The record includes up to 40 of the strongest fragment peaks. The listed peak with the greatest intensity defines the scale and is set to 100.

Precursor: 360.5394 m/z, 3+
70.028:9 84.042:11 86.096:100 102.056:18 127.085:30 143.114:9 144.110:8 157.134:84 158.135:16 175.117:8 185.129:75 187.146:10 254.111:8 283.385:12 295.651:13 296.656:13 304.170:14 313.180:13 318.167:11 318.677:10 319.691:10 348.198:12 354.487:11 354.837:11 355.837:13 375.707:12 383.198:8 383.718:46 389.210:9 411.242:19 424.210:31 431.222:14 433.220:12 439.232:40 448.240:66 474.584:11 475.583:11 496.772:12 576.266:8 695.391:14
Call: ALEAANVHVR - 0.99
Matched intensity: 59%
From protein: D-lactate dehydrogenase (cytochrome) (glcD, I3R5I3)
Observed mass: 1078.596 Da
Order not shown by the fragments: A1-L2, A5-V7, H8-V9
Ion assignments: 175.117 is y1 | 411.242 is y3 | 695.391 is y6 | 348.198 is y6++ | 383.718 is y7++ | 448.240 is y8++ | 185.129 is b2 | 304.170 is y5-NH3++ | 439.232 is y8-H2O++ | 157.134 is a2 | 86.096 is imm(L/I) | 102.056 is imm(E)

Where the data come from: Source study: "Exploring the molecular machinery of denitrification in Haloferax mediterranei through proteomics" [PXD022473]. Taxon: Haloferax mediterranei ATCC 33500. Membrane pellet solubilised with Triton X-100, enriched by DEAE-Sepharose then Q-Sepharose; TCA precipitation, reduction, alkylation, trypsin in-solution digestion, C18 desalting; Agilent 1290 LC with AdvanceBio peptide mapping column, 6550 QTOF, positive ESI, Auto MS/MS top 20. Recorded for this sample: strain: R-4 (ATCC 33500); material: membrane fraction (detergent micelles); genotype: wild type; treatment: anaerobic with 50 mM nitrate (denitrifying); time: 6 days anaerobic incubation; medium: 20% salt water with 0.5% yeast extract; extract: Triton X-100 solubilised membrane proteins; method: reversed-phase peptide LC, positive ESI QTOF, Auto MS/MS. Protease used: trypsin. These are CID spectra.